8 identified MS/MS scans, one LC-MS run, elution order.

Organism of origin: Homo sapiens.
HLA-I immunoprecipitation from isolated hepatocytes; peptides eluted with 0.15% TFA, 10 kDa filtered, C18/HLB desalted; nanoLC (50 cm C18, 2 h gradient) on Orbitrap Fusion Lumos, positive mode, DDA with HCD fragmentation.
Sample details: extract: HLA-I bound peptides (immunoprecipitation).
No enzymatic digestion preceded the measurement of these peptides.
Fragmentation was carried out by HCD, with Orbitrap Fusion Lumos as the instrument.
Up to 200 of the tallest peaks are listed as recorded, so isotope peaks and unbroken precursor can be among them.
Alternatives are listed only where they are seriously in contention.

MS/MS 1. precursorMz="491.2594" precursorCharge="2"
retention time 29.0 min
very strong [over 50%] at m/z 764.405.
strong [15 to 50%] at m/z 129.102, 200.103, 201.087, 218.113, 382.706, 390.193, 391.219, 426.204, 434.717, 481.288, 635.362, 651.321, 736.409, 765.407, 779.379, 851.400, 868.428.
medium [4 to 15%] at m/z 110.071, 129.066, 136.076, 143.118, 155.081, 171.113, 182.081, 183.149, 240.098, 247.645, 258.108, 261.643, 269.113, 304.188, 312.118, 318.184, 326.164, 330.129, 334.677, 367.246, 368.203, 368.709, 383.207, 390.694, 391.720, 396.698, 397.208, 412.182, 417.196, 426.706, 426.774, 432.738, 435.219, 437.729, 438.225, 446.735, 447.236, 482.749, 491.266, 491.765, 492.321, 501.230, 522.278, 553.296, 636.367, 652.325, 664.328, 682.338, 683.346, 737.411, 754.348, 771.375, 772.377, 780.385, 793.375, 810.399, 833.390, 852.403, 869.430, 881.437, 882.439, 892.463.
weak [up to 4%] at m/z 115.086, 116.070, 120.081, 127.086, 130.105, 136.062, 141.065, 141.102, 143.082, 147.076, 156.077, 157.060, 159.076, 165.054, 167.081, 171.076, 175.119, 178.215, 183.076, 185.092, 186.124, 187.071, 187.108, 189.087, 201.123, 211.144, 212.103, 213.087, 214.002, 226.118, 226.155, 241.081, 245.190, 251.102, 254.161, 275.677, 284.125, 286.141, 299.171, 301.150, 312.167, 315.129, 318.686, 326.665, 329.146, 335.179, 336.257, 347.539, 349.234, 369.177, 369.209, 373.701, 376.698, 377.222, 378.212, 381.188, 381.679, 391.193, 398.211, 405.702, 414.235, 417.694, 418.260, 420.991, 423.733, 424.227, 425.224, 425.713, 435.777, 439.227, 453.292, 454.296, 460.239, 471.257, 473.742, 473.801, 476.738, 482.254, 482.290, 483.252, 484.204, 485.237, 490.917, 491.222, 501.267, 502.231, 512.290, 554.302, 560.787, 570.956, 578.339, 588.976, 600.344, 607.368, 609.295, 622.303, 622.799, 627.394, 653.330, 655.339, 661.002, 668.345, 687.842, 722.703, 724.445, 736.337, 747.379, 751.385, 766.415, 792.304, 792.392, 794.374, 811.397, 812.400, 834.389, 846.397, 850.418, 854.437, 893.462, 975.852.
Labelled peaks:
218.113  y2+
501.230  y5+
771.375  y7+
868.428  y8+
434.717  y8++
211.144  b2+
367.246  b3+
481.288  b4+
578.339  b5+
635.362  b6+
318.184  b6++
764.405  b7+
382.706  b7++
892.463  b8+
446.735  b8++
200.103  y2-H2O+
201.087  y2-NH3+
329.146  y3-H2O+
330.129  y3-NH3+
484.204  y5-NH3+
754.348  y7-NH3+
850.418  y8-H2O+
851.400  y8-NH3+
425.713  y8-H2O++
426.204  y8-NH3++
349.234  b3-H2O+
747.379  b7-NH3+
373.701  b7-H2O++
437.729  b8-H2O++
438.225  b8-NH3++
183.149  a2+
453.292  a4+
607.368  a6+
736.409  a7+
482.254  precursor-H2O++
482.749  precursor-NH3++
127.086  PG-CO internal
155.081  PG internal
159.076  GE-CO internal
187.071  GE internal
212.103  NP internal
240.098  EQ-H2O internal
254.161  PR internal
258.108  EQ internal
284.125  PGE internal
315.129  GEQ internal
368.203  PRN internal
412.182  PGEQ internal
425.224  RNPG internal
522.278  PRNPG internal
651.321  PRNPGE internal
318.686  b6++ isotope
383.207  b7++ isotope
426.706  y8-NH3++ isotope
435.219  y8++ isotope
447.236  b8++ isotope
454.296  a4+ isotope
482.290  b4+ isotope
483.252  precursor-NH3++ isotope
502.231  y5+ isotope
636.367  b6+ isotope
652.325  PRNPGE internal isotope
653.330  PRNPGE internal 2nd isotope
737.411  a7+ isotope
765.407  b7+ isotope
766.415  b7+ 2nd isotope
772.377  y7+ isotope
852.403  y8-NH3+ isotope
869.430  y8+ isotope
893.462  b8+ isotope
Interpretation: LPRNPGEQA [secure, 99%]
Modified residues: none

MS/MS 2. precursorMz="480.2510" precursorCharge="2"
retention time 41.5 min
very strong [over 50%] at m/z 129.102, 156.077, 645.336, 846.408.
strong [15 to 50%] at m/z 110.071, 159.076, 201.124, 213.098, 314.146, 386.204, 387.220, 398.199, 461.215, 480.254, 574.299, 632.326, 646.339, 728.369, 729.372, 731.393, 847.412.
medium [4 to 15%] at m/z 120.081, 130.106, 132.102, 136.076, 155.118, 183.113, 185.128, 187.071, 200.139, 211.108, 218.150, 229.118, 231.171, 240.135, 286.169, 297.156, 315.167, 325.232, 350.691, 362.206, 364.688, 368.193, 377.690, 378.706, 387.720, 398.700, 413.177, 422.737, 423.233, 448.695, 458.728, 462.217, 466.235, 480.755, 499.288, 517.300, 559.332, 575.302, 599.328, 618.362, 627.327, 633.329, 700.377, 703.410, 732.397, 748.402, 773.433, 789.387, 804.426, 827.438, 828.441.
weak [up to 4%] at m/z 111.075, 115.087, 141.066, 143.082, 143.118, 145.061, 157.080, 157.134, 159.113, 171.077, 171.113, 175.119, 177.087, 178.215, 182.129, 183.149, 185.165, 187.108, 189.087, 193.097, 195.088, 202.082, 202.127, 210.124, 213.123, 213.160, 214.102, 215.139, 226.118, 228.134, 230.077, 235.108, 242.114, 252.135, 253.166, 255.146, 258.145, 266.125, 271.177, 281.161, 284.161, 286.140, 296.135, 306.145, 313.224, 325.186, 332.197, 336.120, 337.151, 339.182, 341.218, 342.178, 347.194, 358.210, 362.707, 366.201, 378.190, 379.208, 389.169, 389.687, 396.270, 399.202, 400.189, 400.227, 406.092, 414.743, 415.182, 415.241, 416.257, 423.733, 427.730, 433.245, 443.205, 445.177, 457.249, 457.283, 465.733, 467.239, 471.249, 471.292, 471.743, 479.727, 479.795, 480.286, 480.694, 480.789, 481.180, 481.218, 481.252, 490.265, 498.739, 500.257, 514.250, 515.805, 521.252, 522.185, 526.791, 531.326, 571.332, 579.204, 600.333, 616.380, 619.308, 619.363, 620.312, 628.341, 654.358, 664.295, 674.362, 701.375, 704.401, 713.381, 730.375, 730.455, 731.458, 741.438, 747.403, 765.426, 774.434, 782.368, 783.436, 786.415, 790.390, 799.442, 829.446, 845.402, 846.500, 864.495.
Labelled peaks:
156.077  y1+
213.098  y2+
314.146  y3+
461.215  y4+
574.299  y5+
645.336  y6+
773.433  y7+
387.220  y7++
422.737  y8++
187.071  b2+
315.167  b3+
386.204  b4+
499.288  b5+
747.403  b7+
804.426  b8+
195.088  y2-H2O+
296.135  y3-H2O+
443.205  y4-H2O+
627.327  y6-H2O+
378.706  y7-NH3++
827.438  y8-NH3+
297.156  b3-H2O+
368.193  b4-H2O+
628.341  b6-H2O+
786.415  b8-H2O+
159.076  a2+
358.210  a4+
471.292  a5+
471.249  precursor-H2O++
471.743  precursor-NH3++
480.254  precursor++
157.134  AI-CO internal
185.128  AI internal
200.139  AK internal
271.177  AKA internal
306.145  FTG internal
313.224  KAI internal
332.197  AIF internal
362.206  IFT internal
433.245  AIFT internal
110.071  imm H
120.081  imm F
111.075  imm H isotope
157.080  y1+ isotope
214.102  y2+ isotope
379.208  y7-NH3++ isotope
387.720  y7++ isotope
462.217  y4+ isotope
480.755  precursor++ isotope
575.302  y5+ isotope
646.339  y6+ isotope
774.434  y7+ isotope
828.441  y8-NH3+ isotope
829.446  y8-NH3+ 2nd isotope
Interpretation: DAKAIFTGH [secure, 99%]
Modified residues: none

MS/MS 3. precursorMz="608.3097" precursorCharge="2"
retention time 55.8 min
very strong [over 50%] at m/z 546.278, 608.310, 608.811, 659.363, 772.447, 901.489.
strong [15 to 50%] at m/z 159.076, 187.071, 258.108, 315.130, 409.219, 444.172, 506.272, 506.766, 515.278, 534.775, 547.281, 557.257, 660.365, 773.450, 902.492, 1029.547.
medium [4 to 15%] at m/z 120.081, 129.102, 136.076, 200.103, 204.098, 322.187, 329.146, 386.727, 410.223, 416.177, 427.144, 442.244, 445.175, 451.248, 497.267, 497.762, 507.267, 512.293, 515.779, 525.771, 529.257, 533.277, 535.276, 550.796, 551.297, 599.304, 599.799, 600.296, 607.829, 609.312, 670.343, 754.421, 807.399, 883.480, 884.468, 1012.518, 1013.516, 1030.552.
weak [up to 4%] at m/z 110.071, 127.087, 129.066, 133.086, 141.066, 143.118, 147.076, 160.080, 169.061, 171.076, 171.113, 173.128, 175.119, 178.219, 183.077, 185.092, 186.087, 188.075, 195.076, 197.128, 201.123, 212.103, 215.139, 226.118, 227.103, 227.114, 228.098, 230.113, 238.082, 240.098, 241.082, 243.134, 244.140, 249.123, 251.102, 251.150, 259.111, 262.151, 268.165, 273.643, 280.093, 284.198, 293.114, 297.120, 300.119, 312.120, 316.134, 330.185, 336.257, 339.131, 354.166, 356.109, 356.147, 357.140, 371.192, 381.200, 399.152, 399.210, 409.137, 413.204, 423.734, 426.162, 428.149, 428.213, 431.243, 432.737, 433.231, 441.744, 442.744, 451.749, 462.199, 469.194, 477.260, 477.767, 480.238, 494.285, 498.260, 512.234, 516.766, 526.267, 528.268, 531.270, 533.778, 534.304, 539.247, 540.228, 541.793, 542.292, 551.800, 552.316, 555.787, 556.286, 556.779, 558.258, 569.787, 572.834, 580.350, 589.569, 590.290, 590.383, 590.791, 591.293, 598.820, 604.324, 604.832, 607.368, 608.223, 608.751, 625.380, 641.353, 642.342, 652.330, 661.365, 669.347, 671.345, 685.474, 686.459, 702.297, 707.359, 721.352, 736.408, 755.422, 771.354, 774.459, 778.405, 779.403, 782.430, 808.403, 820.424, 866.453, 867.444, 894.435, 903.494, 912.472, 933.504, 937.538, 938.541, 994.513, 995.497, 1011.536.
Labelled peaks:
322.187  y2+
409.219  y3+
546.278  y4+
659.363  y5+
330.185  y5++
772.447  y6+
386.727  y6++
901.489  y7+
451.248  y7++
1029.547  y8+
515.278  y8++
550.796  y9++
187.071  b2+
315.130  b3+
444.172  b4+
557.257  b5+
670.343  b6+
807.399  b7+
894.435  b8+
525.771  b9++
528.268  y4-H2O+
529.257  y4-NH3+
641.353  y5-H2O+
642.342  y5-NH3+
883.480  y7-H2O+
884.468  y7-NH3+
442.244  y7-H2O++
1011.536  y8-H2O+
1012.518  y8-NH3+
506.272  y8-H2O++
506.766  y8-NH3++
541.793  y9-H2O++
169.061  b2-H2O+
297.120  b3-H2O+
426.162  b4-H2O+
427.144  b4-NH3+
539.247  b5-H2O+
540.228  b5-NH3+
652.330  b6-H2O+
516.766  b9-H2O++
159.076  a2+
416.177  a4+
779.403  a7+
599.304  precursor-H2O++
599.799  precursor-NH3++
608.310  precursor++
200.103  AQ internal
215.139  EI-CO internal
230.113  QE-CO internal
240.098  QE-H2O internal
243.134  EI internal
244.140  SR internal
251.150  LH internal
258.108  QE internal
329.146  AQE internal
371.192  QEI internal
381.200  HSR internal
494.285  LHSR internal
110.071  imm H
120.081  imm F
160.080  a2+ isotope
188.075  b2+ isotope
259.111  QE internal isotope
316.134  b3+ isotope
410.223  y3+ isotope
428.149  b4-NH3+ isotope
442.744  y7-H2O++ isotope
445.175  b4+ isotope
451.749  y7++ isotope
507.267  y8-NH3++ isotope
515.779  y8++ isotope
526.267  b9++ isotope
547.281  y4+ isotope
551.297  y9++ isotope
551.800  y9++ 2nd isotope
558.258  b5+ isotope
600.296  precursor-NH3++ isotope
608.811  precursor++ isotope
609.312  precursor++ 2nd isotope
660.365  y5+ isotope
661.365  y5+ 2nd isotope
671.345  b6+ isotope
773.450  y6+ isotope
774.459  y6+ 2nd isotope
808.403  b7+ isotope
902.492  y7+ isotope
903.494  y7+ 2nd isotope
1013.516  y8-NH3+ isotope
1030.552  y8+ isotope
Interpretation: DAQEILHSRF [secure, 99%]
Modified residues: none

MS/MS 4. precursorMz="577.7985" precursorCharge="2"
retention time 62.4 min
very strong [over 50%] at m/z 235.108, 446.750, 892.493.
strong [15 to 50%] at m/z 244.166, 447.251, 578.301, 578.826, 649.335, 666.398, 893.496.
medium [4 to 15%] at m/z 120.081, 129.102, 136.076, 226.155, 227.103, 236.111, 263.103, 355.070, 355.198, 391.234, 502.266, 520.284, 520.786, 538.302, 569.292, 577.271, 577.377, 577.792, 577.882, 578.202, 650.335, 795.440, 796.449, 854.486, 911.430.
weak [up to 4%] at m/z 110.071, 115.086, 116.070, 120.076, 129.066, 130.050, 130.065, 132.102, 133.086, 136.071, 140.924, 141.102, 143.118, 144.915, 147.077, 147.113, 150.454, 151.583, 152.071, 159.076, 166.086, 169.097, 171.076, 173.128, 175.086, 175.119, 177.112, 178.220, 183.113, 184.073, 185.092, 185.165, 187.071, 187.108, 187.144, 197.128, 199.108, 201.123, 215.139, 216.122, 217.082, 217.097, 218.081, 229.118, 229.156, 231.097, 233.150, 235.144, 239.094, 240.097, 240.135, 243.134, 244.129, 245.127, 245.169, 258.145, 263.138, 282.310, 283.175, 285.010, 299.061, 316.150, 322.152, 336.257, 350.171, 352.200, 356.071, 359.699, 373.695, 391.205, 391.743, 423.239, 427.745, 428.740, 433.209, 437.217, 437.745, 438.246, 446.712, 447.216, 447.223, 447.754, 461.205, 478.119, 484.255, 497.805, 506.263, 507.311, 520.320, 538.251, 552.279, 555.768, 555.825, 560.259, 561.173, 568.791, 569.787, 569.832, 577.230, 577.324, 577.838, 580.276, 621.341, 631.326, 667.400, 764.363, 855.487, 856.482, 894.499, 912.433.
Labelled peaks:
147.113  y1+
244.166  y2+
391.234  y3+
538.302  y4+
666.398  y5+
795.440  y6+
892.493  y7+
446.750  y7++
520.284  y8++
263.103  b2+
764.363  b6+
911.430  b7+
129.102  y1-H2O+
226.155  y2-H2O+
437.745  y7-H2O++
235.108  a2+
568.791  precursor-H2O++
199.108  PE-CO internal
227.103  PE internal
240.135  EK-H2O internal
245.127  FP internal
258.145  EK internal
355.198  PEK internal
423.239  KFF internal
502.266  FPEK internal
552.279  EKFF internal
649.335  PEKFF internal
120.081  imm F
236.111  a2+ isotope
245.169  y2+ isotope
438.246  y7-H2O++ isotope
447.251  y7++ isotope
447.754  y7++ 2nd isotope
520.786  y8++ isotope
650.335  PEKFF internal isotope
667.400  y5+ isotope
796.449  y6+ isotope
893.496  y7+ isotope
894.499  y7+ 2nd isotope
912.433  b7+ isotope
Interpretation: DFPEKFFPK [secure, 99%]
Modified residues: none

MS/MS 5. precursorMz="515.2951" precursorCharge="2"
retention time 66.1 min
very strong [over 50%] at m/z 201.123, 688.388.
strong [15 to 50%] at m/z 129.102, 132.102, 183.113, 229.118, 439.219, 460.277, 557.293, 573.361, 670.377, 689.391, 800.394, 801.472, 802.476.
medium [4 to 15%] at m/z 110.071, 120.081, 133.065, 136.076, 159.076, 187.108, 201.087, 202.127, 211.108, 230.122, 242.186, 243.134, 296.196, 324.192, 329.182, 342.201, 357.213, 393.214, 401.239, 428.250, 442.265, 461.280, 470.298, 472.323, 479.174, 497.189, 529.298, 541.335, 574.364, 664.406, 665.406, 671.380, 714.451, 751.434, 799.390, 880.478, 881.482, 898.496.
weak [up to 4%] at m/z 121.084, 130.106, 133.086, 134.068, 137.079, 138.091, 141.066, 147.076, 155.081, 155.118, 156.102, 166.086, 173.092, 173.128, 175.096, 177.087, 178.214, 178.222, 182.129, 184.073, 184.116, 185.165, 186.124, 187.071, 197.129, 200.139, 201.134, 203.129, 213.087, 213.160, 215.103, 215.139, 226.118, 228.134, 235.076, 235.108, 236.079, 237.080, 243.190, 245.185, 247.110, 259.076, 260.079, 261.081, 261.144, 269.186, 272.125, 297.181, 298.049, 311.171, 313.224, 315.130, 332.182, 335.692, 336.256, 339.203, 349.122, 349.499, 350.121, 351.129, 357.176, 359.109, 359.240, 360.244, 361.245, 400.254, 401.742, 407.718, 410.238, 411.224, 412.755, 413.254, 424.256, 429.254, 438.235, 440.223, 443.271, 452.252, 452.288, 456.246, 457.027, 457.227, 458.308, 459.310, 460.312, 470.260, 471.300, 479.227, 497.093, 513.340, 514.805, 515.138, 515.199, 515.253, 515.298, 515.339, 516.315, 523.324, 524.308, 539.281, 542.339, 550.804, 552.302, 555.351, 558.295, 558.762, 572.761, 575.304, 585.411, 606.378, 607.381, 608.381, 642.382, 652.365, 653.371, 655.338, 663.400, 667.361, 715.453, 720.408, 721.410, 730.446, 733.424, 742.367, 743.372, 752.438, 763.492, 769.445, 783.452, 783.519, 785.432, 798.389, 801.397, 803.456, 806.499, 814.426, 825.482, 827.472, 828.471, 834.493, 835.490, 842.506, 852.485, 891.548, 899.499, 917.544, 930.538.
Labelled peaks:
132.102  y1+
261.144  y2+
332.182  y3+
460.277  y4+
573.361  y5+
688.388  y6+
801.472  y7+
401.239  y7++
229.118  b2+
342.201  b3+
457.227  b4+
769.445  b7+
898.496  b8+
243.134  y2-H2O+
442.265  y4-H2O+
555.351  y5-H2O+
670.377  y6-H2O+
335.692  y6-H2O++
211.108  b2-H2O+
324.192  b3-H2O+
439.219  b4-H2O+
552.302  b5-H2O+
751.434  b7-H2O+
880.478  b8-H2O+
201.123  a2+
515.298  precursor++
173.092  AE-CO internal
185.165  VI-CO internal
200.139  KA internal
201.087  AE internal
213.160  VI internal
242.186  LK internal
311.171  KAE-H2O internal
313.224  LKA internal
329.182  KAE internal
357.213  DLK internal
428.250  DLKA internal
470.298  IDLK internal
202.127  a2+ isotope
203.129  a2+ 2nd isotope
230.122  b2+ isotope
243.190  LK internal isotope
401.742  y7++ isotope
429.254  DLKA internal isotope
440.223  b4-H2O+ isotope
443.271  y4-H2O+ isotope
461.280  y4+ isotope
471.300  IDLK internal isotope
574.364  y5+ isotope
671.380  y6-H2O+ isotope
689.391  y6+ isotope
752.438  b7-H2O+ isotope
802.476  y7+ isotope
881.482  b8-H2O+ isotope
899.499  b8+ isotope
Interpretation: EVIDLKAEI [secure, 99%]
Modified residues: none

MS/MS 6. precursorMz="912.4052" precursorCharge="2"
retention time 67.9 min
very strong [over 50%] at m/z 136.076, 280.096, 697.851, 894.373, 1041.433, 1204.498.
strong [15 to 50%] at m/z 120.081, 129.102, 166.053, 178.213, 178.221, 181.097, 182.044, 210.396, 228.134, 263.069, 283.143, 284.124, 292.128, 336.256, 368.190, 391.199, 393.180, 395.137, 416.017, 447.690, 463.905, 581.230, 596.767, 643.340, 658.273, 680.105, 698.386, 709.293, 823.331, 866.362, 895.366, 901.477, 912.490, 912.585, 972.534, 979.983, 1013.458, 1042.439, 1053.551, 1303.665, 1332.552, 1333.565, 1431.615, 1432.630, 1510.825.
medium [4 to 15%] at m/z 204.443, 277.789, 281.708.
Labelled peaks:
166.053  y1+
280.096  y2+
393.180  y3+
581.230  b5+
709.293  b6+
823.331  b7+
894.373  b8+
447.690  b8++
1041.433  b9+
1204.498  b10+
1332.552  b11+
1431.615  b12+
263.069  y2-NH3+
658.273  b11-NH3++
228.134  QV internal
292.128  YQ internal
391.199  YQV internal
120.081  imm F
136.076  imm Y
1042.439  b9+ isotope
1333.565  b11+ isotope
1432.630  b12+ isotope
Interpretation: HDEAQQNAFYQVLNM[Oxidation] [secure, 99%]
Modified residues: oxidation on M15

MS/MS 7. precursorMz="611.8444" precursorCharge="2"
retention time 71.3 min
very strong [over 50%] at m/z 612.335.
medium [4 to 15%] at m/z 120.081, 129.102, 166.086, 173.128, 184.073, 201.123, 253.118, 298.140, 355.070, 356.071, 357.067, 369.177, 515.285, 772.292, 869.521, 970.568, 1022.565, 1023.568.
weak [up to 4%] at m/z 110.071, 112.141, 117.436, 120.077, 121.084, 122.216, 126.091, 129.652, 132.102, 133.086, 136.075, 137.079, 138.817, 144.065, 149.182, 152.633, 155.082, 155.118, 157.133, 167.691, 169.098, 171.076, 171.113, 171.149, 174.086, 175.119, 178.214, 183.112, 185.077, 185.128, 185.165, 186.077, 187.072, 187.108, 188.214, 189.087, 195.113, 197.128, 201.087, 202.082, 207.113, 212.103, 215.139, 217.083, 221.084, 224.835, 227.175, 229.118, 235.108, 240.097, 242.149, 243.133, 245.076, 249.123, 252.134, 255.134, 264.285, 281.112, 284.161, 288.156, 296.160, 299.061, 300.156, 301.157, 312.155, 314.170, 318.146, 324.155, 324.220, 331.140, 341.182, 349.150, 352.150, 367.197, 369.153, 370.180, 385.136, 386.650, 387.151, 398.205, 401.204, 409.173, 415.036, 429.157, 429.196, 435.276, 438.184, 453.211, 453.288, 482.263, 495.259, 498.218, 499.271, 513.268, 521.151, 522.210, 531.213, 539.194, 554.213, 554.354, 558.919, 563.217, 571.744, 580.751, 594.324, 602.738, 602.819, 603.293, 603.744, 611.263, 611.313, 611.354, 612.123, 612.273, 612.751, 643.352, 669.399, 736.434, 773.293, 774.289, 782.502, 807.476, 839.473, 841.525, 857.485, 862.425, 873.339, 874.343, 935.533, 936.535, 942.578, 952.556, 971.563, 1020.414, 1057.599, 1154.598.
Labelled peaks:
166.086  y1+
253.118  y2+
736.434  y6+
807.476  y7+
935.533  y8+
1022.565  y9+
201.123  b2+
288.156  b3+
643.352  b6+
869.521  b8+
970.568  b9+
1057.599  b10+
235.108  y2-H2O+
183.112  b2-H2O+
398.205  b4-H2O+
952.556  b9-H2O+
173.128  a2+
841.525  a8+
942.578  a9+
120.081  imm F
121.084  imm F isotope
936.535  y8+ isotope
971.563  b9+ isotope
1023.568  y9+ isotope
Interpretation: SLSQARLLTSF [secure, 99%]
Modified residues: none

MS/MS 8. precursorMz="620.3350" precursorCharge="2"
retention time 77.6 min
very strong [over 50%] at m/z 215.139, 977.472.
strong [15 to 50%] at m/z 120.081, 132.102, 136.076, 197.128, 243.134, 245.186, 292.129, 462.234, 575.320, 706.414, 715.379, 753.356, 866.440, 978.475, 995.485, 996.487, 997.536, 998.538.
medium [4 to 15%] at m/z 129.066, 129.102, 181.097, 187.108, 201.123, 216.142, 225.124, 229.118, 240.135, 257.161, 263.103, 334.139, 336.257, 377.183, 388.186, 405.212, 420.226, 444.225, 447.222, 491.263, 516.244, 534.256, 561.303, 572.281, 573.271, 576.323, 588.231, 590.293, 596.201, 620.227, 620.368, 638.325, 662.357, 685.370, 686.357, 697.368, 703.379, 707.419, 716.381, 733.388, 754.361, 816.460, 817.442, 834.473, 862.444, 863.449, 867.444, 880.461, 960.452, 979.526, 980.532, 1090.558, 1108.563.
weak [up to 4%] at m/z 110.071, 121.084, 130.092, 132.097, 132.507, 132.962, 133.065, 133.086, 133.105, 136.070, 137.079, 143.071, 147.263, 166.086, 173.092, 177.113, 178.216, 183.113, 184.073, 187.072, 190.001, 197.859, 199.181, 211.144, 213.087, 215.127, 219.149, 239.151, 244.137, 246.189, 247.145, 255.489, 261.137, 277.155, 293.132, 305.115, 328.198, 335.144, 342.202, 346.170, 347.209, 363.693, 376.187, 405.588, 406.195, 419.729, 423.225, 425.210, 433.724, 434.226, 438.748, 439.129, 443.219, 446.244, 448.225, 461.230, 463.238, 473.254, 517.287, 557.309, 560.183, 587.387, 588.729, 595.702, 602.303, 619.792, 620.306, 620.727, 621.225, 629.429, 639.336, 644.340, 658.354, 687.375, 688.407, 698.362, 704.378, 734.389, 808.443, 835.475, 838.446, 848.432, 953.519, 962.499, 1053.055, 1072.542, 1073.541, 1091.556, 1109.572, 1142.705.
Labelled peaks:
132.102  y1+
245.186  y2+
706.414  y6+
834.473  y7+
997.536  y8+
243.134  b2+
406.195  b3+
534.256  b4+
662.357  b5+
733.388  b6+
880.461  b7+
995.485  b8+
1108.563  b9+
342.202  y3-H2O+
688.407  y6-H2O+
816.460  y7-H2O+
817.442  y7-NH3+
979.526  y8-H2O+
225.124  b2-H2O+
388.186  b3-H2O+
516.244  b4-H2O+
644.340  b5-H2O+
715.379  b6-H2O+
862.444  b7-H2O+
977.472  b8-H2O+
1090.558  b9-H2O+
215.139  a2+
201.123  DL-CO internal
229.118  DL internal
257.161  QK internal
263.103  FD internal
277.155  IY internal
292.129  YQ internal
328.198  QKA internal
334.139  AFD internal
347.209  KAF internal
376.187  FDL internal
405.212  IYQ internal
420.226  YQK internal
447.222  AFDL internal
462.234  KAFD internal
491.263  YQKA internal
120.081  imm F
136.076  imm Y
121.084  imm F isotope
137.079  imm Y isotope
216.142  a2+ isotope
244.137  b2+ isotope
246.189  y2+ isotope
293.132  YQ internal isotope
335.144  AFD internal isotope
448.225  AFDL internal isotope
463.238  KAFD internal isotope
707.419  y6+ isotope
716.381  b6-H2O+ isotope
734.389  b6+ isotope
835.475  y7+ isotope
863.449  b7-H2O+ isotope
978.475  b8-H2O+ isotope
980.532  y8-H2O+ isotope
996.487  b8+ isotope
998.538  y8+ isotope
1091.556  b9-H2O+ isotope
1109.572  b9+ isotope
Interpretation: EIYQKAFDLI [secure, 99%]
Modified residues: none